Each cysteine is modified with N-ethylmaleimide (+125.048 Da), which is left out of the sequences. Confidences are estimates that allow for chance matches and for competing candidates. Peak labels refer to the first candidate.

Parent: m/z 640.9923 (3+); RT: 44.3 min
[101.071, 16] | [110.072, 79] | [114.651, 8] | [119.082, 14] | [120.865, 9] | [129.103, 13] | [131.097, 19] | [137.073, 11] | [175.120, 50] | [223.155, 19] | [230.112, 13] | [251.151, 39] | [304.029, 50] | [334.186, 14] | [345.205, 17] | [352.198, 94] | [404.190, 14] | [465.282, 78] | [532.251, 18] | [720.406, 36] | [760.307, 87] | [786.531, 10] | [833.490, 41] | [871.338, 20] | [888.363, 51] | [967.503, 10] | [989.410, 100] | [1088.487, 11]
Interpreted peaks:
y1 +R	175.120
y3 +ND	404.190
y4 +Q	532.251
y5 +C	760.307
y6 +Q	888.363
y7 +T	989.410
y8 +V	1088.487
b3 +ITH	352.198
b4 +I	465.282
b7 +PTG	720.406
b8 +I	833.490
y6-NH3	871.338
b3-H2O	334.186
int. HI-CO	223.155
int. TQ	230.112
int. HI	251.151
imm Q	101.071
imm H	110.072
Match: ITHIPTGIVTQCQNDR
Estimated probability: 0.99
Modifications: only the fixed ones
Formula: C81H133N25O27S
Calculated mass: 1919.9523 Da
Error: +1.4 ppm
Matched intensity: 83%
Cleavages seen: 10 of 15
Source protein: Peptide chain release factor 2 (prfB, P66024)
Protein positions: 263-278
Precursor neutral mass: 1919.955 Da
Order not shown by the fragments: I1-H3, P5-G7, N14-D15

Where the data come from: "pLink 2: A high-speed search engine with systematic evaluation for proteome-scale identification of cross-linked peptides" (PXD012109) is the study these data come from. Origin (species): Escherichia coli. Sample details: material: periplasmic proteins; medium: M9 medium; mixed: unlabeled and 15N-labeled cells; fraction: 7. Protease used: trypsin. Fragmentation: HCD; instrument: Q Exactive.